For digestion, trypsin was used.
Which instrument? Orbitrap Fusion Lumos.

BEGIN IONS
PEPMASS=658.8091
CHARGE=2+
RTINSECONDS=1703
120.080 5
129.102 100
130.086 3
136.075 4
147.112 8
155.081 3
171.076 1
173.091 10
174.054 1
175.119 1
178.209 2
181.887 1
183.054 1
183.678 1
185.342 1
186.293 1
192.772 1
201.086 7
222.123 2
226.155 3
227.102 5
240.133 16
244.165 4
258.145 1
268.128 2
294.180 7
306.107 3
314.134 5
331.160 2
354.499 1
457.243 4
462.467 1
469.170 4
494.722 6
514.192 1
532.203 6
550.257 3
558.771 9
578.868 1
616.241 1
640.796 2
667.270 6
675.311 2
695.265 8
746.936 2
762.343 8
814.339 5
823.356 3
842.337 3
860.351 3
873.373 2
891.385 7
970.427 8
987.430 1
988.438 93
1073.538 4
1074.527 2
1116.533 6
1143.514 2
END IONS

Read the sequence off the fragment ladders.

The precursor's neutral mass is 1315.604 Da, given m/z 658.8091 and charge 2+.

Take water plus a proton (19.018) as the start and read the y series from the C-terminus:
y1 147.112: +128.094 = K
y2 294.180: +147.068 = F
y3 457.243: +163.063 = Y
y 675.311: +218.068 = tentatively A + M(+15.99), or M + S, order unknown
y 762.343: +87.032 = S
y 891.385: +129.042 = E
y 988.438: +97.053 = P
y 1116.533: +128.095 = K
Intact peptide (MH+) less the final y ion: 200.08 = tentatively A + E, order unknown

That gives [gap 200.08]KPES[gap 218.068]YFK; these steps do not settle the rest.

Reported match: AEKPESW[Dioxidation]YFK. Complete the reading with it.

AE accounts for the 200.08 gap (calc. 200.080).
W[Dioxidation] accounts for the 218.068 gap (calc. 218.069).
Calculated mass 1315.608 Da; observed 1315.604 Da.

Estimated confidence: 0.90
Peak annotations: 129.102: y1-H2O, 988.438: y7, 240.133: int(EK-H2O), 173.091: a2, 558.771: y8 2+, 762.343: y5, 970.427: y7-H2O, 147.112: y1, 695.265: int(PESW[Dioxidation]Y), 294.180: y2, 891.385: y6, 201.086: b2, 1116.533: y8, 494.722: y7 2+, 532.203: int(PESW[Dioxidation]), 227.102: int(PE), 314.134: int(PES), 120.080: imm(F), 136.075: imm(Y), 469.170: int(SW[Dioxidation]Y), 457.243: y3, 130.086: y1-NH3, 842.337: int(PESW[Dioxidation]YF), 550.257: y8-NH3 2+, 226.155: int(KP), 306.107: int(SW[Dioxidation]), 675.311: y4, 873.373: y6-H2O, 258.145: int(EK), 616.241: int(SW[Dioxidation]YF)